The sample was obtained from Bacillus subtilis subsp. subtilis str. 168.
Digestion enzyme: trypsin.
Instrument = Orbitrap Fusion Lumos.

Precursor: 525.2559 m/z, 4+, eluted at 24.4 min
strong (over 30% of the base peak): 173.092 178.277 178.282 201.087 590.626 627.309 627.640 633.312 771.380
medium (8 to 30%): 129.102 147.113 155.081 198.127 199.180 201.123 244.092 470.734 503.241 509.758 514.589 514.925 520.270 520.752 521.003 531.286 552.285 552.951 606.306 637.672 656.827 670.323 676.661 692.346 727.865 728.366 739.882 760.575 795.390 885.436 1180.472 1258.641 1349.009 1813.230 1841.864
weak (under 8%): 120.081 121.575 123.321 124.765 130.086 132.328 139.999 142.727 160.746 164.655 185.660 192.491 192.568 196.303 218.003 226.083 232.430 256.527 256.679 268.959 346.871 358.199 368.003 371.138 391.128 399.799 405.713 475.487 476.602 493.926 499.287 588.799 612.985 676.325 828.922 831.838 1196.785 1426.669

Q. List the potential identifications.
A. AEQDLSAAHDIHFQM[+15.9949]IQK - near certain, 99%

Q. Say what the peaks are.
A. F immonium at 120.081, y1-H2O at 129.102, y1-NH3 at 130.086, y1 at 147.113, a2 at 173.092, b2 at 201.087, y6++ at 405.713, y13+++ at 514.589, y13+++ iso1 at 514.925, precursor-H2O++++ at 520.752, precursor-NH3++++ at 521.003, y14+++ at 552.285, y15+++ at 590.626, y16+++ at 633.312, y10++ at 656.827, y17+++ at 676.325, y17+++ iso1 at 676.661, y11++ at 692.346, y12++ at 727.865, y12++ iso1 at 728.366, y13++ at 771.380, y15++ at 885.436

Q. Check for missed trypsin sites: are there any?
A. The peptide contains none.